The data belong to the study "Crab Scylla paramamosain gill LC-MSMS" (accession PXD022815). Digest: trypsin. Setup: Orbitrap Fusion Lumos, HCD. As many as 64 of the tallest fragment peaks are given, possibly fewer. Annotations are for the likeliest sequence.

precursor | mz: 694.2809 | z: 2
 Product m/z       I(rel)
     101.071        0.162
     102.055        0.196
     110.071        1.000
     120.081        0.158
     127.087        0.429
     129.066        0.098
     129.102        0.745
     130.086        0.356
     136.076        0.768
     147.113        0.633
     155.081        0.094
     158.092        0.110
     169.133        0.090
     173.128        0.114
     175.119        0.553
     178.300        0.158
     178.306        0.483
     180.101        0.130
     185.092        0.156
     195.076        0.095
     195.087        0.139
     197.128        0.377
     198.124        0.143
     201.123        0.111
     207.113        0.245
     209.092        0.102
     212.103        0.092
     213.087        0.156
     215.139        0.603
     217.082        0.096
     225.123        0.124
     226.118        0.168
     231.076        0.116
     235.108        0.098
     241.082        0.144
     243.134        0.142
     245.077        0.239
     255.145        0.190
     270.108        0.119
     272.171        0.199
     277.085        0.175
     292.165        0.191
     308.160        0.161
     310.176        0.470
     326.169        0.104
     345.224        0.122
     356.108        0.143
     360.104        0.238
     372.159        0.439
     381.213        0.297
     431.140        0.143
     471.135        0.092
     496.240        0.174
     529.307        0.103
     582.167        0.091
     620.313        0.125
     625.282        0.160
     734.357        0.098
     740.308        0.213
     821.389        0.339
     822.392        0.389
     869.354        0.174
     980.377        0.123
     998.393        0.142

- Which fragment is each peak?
  * 147.113 = y1
* 310.176 = y2
* 381.213 = y3
* 496.240 = y4
* 625.282 = y5
* 740.308 = y6
* 869.354 = y7
* 998.393 = y8
* 243.134 = b2
* 129.102 = y1-H2O
* 130.086 = y1-NH3
* 292.165 = y2-H2O
* 980.377 = y8-H2O
* 225.123 = b2-H2O
* 326.169 = b3-CH4SO
* 372.159 = b3-H2O
* 102.055 = a1
* 215.139 = a2
* 360.104 = int. DED
* 431.140 = int. DEDA
* 136.076 = immonium Y

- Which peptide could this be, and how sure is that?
  * ELM(+15.99)EEDEDAYK | confident

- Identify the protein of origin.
  Large ribosomal subunit protein uL18 (O3P69_003432, A0AAW0UGN9), residues 210 to 220 (other genes whose proteins hold it: 1).